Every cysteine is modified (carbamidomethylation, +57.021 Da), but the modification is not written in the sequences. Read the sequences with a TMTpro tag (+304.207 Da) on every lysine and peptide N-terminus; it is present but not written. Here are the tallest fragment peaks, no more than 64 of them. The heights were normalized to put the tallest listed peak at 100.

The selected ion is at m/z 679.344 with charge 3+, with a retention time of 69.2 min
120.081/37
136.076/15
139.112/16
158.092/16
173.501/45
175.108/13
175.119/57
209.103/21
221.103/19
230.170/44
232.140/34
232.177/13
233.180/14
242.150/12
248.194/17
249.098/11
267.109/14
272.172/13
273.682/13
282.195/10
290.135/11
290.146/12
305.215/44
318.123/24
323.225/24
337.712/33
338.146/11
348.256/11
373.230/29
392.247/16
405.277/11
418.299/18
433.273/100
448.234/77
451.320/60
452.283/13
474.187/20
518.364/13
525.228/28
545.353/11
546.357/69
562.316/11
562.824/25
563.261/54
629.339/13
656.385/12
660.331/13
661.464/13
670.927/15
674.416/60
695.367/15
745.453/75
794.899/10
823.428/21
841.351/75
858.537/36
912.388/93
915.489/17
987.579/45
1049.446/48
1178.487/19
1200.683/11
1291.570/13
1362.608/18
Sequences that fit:
* QIQALEHAYDDLCR (firm)
Modified residues: only the fixed ones; Molecular formula: C81[13C]7H139N23[15N]2O28S; Share of listed intensity explained: 61%; Organism: Rattus norvegicus; Measured neutral mass: 2035.010 Da; Order taken from the database: Y9-D10, L12-C13
Peak assignments: Imm-Y at 136.076, y1-NH3 at 158.092, y1 at 175.119, int(HA) at 209.103, int(IQ) at 242.150, int(EH-H2O) at 249.098, int(EH) at 267.109, cleaved tag at 305.215, y2-NH3 at 318.123, int(EHA) at 338.146, a1 at 405.277, b1 at 433.273, y3 at 448.234, a2 at 518.364, y8^2 at 525.228, b2 at 546.357, b7^2 at 562.824, y4 at 563.261, b3 at 674.416, b4 at 745.453, b11^2 at 794.899, y6 at 841.351, b5 at 858.537, y7 at 912.388, b6 at 987.579, y8 at 1049.446, y9 at 1178.487, y10 at 1291.570, y11 at 1362.608

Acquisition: The material is from Rattus norvegicus. The sample: material: whole brain. Enzyme: trypsin. Fragmentation: HCD; instrument: Orbitrap Fusion.